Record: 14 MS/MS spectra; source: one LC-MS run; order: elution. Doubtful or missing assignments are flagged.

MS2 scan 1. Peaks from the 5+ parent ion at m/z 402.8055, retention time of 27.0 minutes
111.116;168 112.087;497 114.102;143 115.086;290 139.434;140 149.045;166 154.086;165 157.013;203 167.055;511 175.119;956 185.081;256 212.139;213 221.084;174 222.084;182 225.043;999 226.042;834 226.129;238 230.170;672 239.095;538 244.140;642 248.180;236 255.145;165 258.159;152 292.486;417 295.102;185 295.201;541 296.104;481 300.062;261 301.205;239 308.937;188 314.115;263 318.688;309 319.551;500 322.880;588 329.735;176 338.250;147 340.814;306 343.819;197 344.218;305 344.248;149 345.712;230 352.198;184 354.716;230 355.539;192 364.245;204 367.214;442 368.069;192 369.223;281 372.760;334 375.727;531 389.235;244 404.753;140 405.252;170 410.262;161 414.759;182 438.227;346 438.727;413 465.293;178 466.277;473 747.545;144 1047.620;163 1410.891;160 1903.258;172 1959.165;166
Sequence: not identified

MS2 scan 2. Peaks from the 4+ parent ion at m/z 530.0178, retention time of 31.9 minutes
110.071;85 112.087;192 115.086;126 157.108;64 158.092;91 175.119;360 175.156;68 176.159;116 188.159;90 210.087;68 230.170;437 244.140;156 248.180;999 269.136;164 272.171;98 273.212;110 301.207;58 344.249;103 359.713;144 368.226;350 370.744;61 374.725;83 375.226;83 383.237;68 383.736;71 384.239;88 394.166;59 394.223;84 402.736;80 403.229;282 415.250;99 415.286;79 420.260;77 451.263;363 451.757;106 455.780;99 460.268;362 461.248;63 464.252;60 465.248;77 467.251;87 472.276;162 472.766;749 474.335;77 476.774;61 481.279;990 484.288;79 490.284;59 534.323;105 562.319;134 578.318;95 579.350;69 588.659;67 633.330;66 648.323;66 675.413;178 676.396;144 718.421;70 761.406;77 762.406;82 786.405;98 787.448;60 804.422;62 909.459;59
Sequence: none found

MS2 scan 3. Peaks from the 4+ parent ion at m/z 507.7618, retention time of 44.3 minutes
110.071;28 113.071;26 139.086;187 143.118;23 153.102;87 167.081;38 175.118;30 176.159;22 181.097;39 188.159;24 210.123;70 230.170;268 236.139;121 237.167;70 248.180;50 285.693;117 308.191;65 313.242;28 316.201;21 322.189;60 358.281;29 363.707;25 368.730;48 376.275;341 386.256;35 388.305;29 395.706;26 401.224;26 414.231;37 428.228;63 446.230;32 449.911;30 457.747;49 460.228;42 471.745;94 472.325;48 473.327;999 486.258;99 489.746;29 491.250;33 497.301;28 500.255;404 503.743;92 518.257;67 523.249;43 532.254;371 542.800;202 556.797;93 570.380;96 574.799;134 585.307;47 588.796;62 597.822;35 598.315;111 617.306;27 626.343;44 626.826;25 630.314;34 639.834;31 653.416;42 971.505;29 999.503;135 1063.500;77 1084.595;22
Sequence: (+229.16)-RQEM(+15.99)ESGITT(+79.97)PPK(+229.16)
Confidence: 75%
Competing matches: (+229.16)-RQEM(+15.99)ESGIT(+79.97)TPPK(+229.16) (prob. 20%)
Same sequence; the site is what is uncertain.
Interpreted peaks (first sequence): 376.275: y1; 473.327: y2; 237.167: y2++; 570.380: y3; 285.693: y3++; 322.189: b3++; 395.706: b4++; 460.228: b5++; 503.743: b6++; 1063.500: b7; 532.254: b7++; 588.796: b8++; 653.416: y4-H3PO4; 497.301: b2-NH3; 626.343: b3-NH3; 999.503: b7-CH4SO; 523.249: b7-H2O++; 630.314: b9-H2O++; 230.170: cleaved tag

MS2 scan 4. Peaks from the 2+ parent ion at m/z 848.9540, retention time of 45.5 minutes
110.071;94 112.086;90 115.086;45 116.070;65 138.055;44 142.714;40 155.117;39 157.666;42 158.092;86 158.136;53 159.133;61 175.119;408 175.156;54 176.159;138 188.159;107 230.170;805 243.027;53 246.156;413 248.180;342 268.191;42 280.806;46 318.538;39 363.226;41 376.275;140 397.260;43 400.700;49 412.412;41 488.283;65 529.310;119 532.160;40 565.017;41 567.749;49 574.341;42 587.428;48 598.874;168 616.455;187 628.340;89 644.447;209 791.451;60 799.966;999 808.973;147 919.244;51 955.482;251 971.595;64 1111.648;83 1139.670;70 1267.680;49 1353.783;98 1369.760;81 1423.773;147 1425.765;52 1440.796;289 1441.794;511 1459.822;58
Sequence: (+229.16)-GK(+229.16)PTEAS(+79.97)IEAR
Confidence: 80%
Interpreted peaks: 175.119: y1; 246.156: y2; 488.283: y4; 644.447: b2; 971.595: b5; 158.092: y1-NH3; 628.340: y6-H3PO4; 955.482: y9-H3PO4; 1111.648: b7-H3PO4; 1353.783: b9-H3PO4; 616.455: a2; 799.966: prec-H3PO4++; 112.086: R-NH3 immonium; 230.170: cleaved tag

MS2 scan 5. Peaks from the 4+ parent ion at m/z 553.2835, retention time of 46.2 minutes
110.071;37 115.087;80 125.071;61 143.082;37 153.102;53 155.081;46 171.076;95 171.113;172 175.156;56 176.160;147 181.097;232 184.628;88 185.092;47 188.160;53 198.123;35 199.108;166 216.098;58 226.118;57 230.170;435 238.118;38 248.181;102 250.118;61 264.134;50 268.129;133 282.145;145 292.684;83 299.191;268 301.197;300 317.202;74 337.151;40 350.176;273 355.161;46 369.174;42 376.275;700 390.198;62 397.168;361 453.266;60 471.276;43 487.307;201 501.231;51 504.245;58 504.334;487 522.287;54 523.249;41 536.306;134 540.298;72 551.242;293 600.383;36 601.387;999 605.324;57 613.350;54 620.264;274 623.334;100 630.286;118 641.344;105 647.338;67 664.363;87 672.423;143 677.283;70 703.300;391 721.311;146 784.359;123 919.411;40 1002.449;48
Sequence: (+229.16)-S(+79.97)PGSTPTTPTSSQAPQK(+229.16)
Confidence: 98%
Theoretical neutral mass: 2209.1033 Da
Precursor error: +0.7 ppm
Interpreted peaks: 376.275: y1; 504.334: y2; 601.387: y3; 301.197: y3++; 672.423: y4; 397.168: b1; 551.242: b3; 487.307: y2-NH3; 292.684: y3-NH3++; 453.266: b3-H3PO4; 540.298: b4-H3PO4; 620.264: b4-H2O; 641.344: b5-H3PO4; 721.311: b5-H2O; 919.411: b7-H2O; 369.174: a1; 523.249: a3; 155.081: PG internal; 171.113: TP-CO internal; 181.097: TP-H2O internal; 198.123: PQ-CO internal; 199.108: TP internal; 216.098: SQ internal; 226.118: PQ internal; 501.231: PTSSQ internal; 230.170: cleaved tag

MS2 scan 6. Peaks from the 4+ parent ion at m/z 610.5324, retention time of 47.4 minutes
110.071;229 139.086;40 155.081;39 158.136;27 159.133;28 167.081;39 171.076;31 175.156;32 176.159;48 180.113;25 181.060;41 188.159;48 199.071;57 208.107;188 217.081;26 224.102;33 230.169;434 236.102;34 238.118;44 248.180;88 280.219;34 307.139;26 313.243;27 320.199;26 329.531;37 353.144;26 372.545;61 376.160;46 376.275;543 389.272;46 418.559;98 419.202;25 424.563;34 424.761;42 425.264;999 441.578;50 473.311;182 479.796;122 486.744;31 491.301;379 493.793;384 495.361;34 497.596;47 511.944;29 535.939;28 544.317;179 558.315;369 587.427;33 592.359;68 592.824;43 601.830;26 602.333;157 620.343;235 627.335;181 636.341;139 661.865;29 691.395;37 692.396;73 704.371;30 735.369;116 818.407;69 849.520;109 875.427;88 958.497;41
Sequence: (+229.16)-K(+229.16)FDHESS(+79.97)PGT(+79.97)DEDK(+229.16)
Confidence: 75%
Competing matches: (+229.16)-K(+229.16)FDHES(+79.97)SPGT(+79.97)DEDK(+229.16) (prob. 25%)
Same sequence; the site is what is uncertain.
Interpreted peaks (first sequence): 376.275: y1; 491.301: y2; 620.343: y3; 735.369: y4; 587.427: b1; 849.520: b3; 425.264: b3++; 493.793: b4++; 329.531: b4+++; 558.315: b5++; 372.545: b5+++; 601.830: b6++; 602.333: y3-H2O; 818.407: y5-H3PO4; 875.427: y6-H3PO4; 486.744: y7-H3PO4++; 592.824: b6-H2O++; 636.341: b7-H3PO4++; 155.081: PG internal; 199.071: ES-H2O internal; 217.081: ES internal; 110.071: H immonium; 230.169: cleaved tag

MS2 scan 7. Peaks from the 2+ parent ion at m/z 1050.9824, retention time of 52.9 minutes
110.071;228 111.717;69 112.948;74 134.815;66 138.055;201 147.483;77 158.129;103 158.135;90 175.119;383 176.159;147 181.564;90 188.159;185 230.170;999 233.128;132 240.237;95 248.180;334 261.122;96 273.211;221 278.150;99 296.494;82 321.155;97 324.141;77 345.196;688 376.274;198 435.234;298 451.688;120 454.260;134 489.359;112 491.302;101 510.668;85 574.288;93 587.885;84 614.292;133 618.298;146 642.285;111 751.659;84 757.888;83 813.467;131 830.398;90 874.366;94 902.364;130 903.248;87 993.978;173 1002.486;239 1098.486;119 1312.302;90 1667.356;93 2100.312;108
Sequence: (+229.16)-DHC(+57.02)MEITIRNS(+79.97)PYR
Confidence: 85%
Theoretical neutral mass: 2099.9485 Da
Precursor error: +0.8 ppm
Interpreted peaks: 175.119: y1; 435.234: y3; 345.196: b1; 642.285: b3; 902.364: b5; 321.155: y2-NH3; 618.298: y5-H3PO4; 1098.486: b7-H2O; 454.260: a2; 614.292: a3; 874.366: a5; 110.071: H immonium; 230.170: cleaved tag

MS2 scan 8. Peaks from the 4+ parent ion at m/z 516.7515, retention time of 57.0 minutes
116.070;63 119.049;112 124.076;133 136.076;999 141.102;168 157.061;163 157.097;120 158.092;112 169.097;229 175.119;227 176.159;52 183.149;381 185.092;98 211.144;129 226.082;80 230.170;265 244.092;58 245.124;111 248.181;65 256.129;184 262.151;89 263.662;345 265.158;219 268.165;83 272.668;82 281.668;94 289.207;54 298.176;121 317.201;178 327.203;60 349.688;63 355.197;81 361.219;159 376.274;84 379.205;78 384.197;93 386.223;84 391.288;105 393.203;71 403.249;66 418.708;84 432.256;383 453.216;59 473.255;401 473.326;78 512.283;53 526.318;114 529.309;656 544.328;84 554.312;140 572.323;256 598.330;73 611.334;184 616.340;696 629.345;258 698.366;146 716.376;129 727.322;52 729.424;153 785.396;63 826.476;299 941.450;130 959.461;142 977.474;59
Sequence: (+229.16)-SS(+79.97)SVGSSSSYPISPAVSR
Confidence: 60%
Competing matches: (+229.16)-SSS(+79.97)VGSSSSYPISPAVSR (prob. 35%)
Same sequence; the site is what is uncertain.
Interpreted peaks (first sequence): 175.119: y1; 262.151: y2; 361.219: y3; 432.256: y4; 529.309: y5; 265.158: y5++; 616.340: y6; 729.424: y7; 826.476: y8; 317.201: b1; 727.322: b5; 158.092: y1-NH3; 245.124: y2-NH3; 512.283: y5-NH3; 598.330: y6-H2O; 386.223: b2-H3PO4; 473.255: b3-H3PO4; 572.323: b4-H3PO4; 629.345: b5-H3PO4; 716.376: b6-H3PO4; 977.474: b9-H3PO4; 289.207: a1; 141.102: PA-CO internal; 157.097: VG internal; 169.097: PA internal; 183.149: PI-CO internal; 185.092: SP internal; 211.144: PI internal; 256.129: SPA internal; 268.165: PAV internal; 298.176: PIS internal; 355.197: SPAV internal; 136.076: Y immonium; 230.170: cleaved tag

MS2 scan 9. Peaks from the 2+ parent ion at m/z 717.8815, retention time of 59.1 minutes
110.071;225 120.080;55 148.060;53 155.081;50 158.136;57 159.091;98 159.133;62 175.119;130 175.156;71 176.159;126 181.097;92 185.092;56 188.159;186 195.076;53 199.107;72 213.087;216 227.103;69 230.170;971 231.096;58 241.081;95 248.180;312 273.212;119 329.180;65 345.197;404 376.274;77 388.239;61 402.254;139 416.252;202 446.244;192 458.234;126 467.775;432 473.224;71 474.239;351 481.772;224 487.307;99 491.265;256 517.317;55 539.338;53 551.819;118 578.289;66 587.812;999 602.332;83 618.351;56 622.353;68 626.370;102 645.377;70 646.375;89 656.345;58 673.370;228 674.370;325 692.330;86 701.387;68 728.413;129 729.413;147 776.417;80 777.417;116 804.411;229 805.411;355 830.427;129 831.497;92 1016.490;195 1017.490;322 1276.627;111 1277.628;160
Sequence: none found

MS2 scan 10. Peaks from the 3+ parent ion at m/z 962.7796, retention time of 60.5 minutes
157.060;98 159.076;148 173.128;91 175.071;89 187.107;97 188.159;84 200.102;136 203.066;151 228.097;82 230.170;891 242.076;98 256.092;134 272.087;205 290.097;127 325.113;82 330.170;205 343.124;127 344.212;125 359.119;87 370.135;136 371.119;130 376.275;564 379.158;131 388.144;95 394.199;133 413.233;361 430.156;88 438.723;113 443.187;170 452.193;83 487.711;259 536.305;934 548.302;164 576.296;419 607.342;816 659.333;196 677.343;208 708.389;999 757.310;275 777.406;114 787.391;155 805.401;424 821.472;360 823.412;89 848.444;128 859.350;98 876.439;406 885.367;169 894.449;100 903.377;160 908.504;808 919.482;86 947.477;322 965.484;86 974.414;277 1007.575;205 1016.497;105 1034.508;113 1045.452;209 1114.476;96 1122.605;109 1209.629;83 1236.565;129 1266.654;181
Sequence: (+229.16)-GGS(+79.97)YTQAASSDSAQGSDVSLTAC(+57.02)K(+229.16)
Confidence: 99%
Theoretical neutral mass: 2885.3156 Da
Precursor error: +0.5 ppm
Interpreted peaks: 376.275: y1; 536.305: y2; 607.342: y3; 708.389: y4; 821.472: y5; 908.504: y6; 1007.575: y7; 1122.605: y8; 1209.629: y9; 1266.654: y10; 344.212: b2; 903.377: b6; 974.414: b7; 1045.452: b8; 413.233: b3-H3PO4; 576.296: b4-H3PO4; 677.343: b5-H3PO4; 757.310: b5-H2O; 805.401: b6-H3PO4; 885.367: b6-H2O; 876.439: b7-H3PO4; 947.477: b8-H3PO4; 1034.508: b9-H3PO4; 1114.476: b9-H2O; 1236.565: b11-H3PO4; 157.060: SS-H2O internal; 159.076: AS internal; 175.071: SS internal; 187.107: VS internal; 200.102: QA internal; 203.066: SD internal; 272.087: SSD-H2O internal; 290.097: SSD internal; 388.144: QGSD internal; 230.170: cleaved tag

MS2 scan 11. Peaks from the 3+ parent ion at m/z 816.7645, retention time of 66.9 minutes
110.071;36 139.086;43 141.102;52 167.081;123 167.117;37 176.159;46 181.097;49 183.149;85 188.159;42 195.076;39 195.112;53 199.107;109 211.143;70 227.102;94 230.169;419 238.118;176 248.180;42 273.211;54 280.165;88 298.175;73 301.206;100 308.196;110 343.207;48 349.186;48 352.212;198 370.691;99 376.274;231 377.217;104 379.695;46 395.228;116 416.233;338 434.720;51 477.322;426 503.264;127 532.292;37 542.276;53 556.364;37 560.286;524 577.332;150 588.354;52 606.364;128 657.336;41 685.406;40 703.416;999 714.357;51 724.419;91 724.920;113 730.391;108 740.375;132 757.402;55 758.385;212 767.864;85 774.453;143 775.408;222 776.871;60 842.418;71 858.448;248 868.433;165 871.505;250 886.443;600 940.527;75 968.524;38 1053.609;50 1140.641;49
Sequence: unidentified

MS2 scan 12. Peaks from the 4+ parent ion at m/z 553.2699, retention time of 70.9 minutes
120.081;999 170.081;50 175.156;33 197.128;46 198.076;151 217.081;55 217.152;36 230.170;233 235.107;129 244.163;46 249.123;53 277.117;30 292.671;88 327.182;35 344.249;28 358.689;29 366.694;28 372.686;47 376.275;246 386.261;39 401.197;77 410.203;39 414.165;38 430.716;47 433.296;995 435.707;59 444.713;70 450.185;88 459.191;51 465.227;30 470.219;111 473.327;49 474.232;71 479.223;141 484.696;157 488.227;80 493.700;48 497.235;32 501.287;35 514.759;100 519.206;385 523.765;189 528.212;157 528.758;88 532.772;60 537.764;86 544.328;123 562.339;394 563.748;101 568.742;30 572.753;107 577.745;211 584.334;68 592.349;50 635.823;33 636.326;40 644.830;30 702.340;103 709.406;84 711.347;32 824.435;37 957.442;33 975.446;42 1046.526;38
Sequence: (+229.16)-RES(+79.97)C(+57.02)GSSVLTDFEGK(+229.16)
Confidence: 99%
Theoretical neutral mass: 2209.0492 Da
Precursor error: +0.6 ppm
Interpreted peaks: 376.275: y1; 433.296: y2; 217.152: y2++; 562.339: y3; 709.406: y4; 824.435: y5; 450.185: b5++; 493.700: b6++; 544.328: y3-H2O; 584.334: b3-H3PO4; 292.671: b3-H3PO4++; 372.686: b4-H3PO4++; 401.197: b5-H3PO4++; 444.713: b6-H3PO4++; 484.696: b6-H2O++; 975.446: b7-H3PO4; 488.227: b7-H3PO4++; 528.212: b7-H2O++; 537.764: b8-H3PO4++; 577.745: b8-H2O++; 644.830: b10-H3PO4++; 702.340: b11-H3PO4++; 217.081: TD internal; 249.123: FE-CO internal; 277.117: FE internal; 120.081: F immonium; 230.170: cleaved tag

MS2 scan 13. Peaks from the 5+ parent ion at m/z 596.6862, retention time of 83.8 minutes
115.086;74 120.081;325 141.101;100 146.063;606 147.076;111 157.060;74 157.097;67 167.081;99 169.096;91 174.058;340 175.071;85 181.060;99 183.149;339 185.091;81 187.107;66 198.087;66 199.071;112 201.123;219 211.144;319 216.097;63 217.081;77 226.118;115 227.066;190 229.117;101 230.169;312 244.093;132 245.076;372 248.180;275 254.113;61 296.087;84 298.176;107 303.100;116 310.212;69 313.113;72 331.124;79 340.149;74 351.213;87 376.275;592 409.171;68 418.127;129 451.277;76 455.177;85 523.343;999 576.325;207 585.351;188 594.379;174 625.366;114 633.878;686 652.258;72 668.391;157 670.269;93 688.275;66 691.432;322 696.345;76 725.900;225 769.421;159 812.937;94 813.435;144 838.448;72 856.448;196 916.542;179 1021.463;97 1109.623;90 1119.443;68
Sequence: (+42.01)-MEDLDQSPLVSSSDS(+79.97)PPRPQPAFK(+229.16)
Confidence: 99%
Theoretical neutral mass: 2978.3936 Da
Precursor error: +0.4 ppm
Interpreted peaks: 376.275: y1; 523.343: y2; 594.379: y3; 691.432: y4; 916.542: y6; 585.351: y8++; 633.878: y9++; 174.058: b1; 303.100: b2; 418.127: b3; 625.366: y9-NH3++; 668.391: y10-H3PO4++; 725.900: y11-H3PO4++; 769.421: y12-H3PO4++; 812.937: y13-H3PO4++; 856.448: y14-H3PO4++; 146.063: a1; 141.101: PA-CO internal; 147.076: SS-CO internal; 157.060: SS-H2O internal; 157.097: SP-CO internal; 167.081: SP-H2O internal; 169.096: PA internal; 175.071: SS internal; 183.149: PL-CO internal; 185.091: SP internal; 187.107: VS internal; 198.087: QS-H2O internal; 201.123: DL-CO internal; 211.144: PL internal; 216.097: QS internal; 217.081: ED-CO internal; 226.118: PQ internal; 227.066: ED-H2O internal; 229.117: DL internal; 244.093: DQ internal; 245.076: ED internal; 298.176: SPL internal; 310.212: PLV internal; 313.113: DQS-H2O internal; 331.124: DQS internal; 351.213: PPR internal; 576.325: PPRPQ internal; 120.081: F immonium; 230.169: cleaved tag; 813.435: y13-H3PO4++ isotope

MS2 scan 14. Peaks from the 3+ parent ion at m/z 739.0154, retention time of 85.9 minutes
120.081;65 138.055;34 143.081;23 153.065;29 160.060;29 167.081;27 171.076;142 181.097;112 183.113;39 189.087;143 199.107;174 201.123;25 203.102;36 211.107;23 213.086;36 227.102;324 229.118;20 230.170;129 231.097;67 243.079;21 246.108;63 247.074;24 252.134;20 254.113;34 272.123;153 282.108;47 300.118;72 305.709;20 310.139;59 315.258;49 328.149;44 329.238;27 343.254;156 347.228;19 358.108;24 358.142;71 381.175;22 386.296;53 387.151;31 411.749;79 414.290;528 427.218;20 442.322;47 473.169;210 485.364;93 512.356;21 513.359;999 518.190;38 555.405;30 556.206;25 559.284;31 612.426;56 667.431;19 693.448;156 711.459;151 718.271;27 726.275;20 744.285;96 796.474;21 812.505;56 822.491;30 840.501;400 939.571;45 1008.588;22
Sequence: (+229.16)-LAVPTEVSTEVPEMDTS(+79.97)T
Confidence: 40%
Competing matches: (+229.16)-LAVPTEVSTEVPEMDT(+79.97)ST (prob. 20%); (+229.16)-LAVPTEVSTEVPEMDTST(+79.97) (prob. 10%); (+229.16)-LAVPTEVS(+79.97)TEVPEMDTST (prob. 10%)
Same sequence; the site is what is uncertain.
Interpreted peaks (first sequence): 343.254: b1; 414.290: b2; 513.359: b3; 711.459: b5; 840.501: b6; 939.571: b7; 189.087: y2-H3PO4; 693.448: b5-H2O; 822.491: b6-H2O; 1008.588: b8-H2O; 315.258: a1; 386.296: a2; 485.364: a3; 812.505: a6; 181.097: PT-H2O internal; 199.107: PT internal; 201.123: EV-CO internal; 203.102: TE-CO internal; 211.107: EV-H2O internal; 213.086: TE-H2O internal; 227.102: PE internal; 229.118: EV internal; 231.097: TE internal; 247.074: MD internal; 310.139: PTE-H2O internal; 328.149: PTE internal; 358.142: PEM internal; 427.218: VPTE internal; 473.169: PEMD internal; 230.170: cleaved tag

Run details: Source species: Homo sapiens. Sample conditions: strain: KKU-213; material: biliary tract cancer cells; extract: IMAC phosphopeptide enrichment. Digest: trypsin. The mass spectrometer used for acquisition was Q Exactive.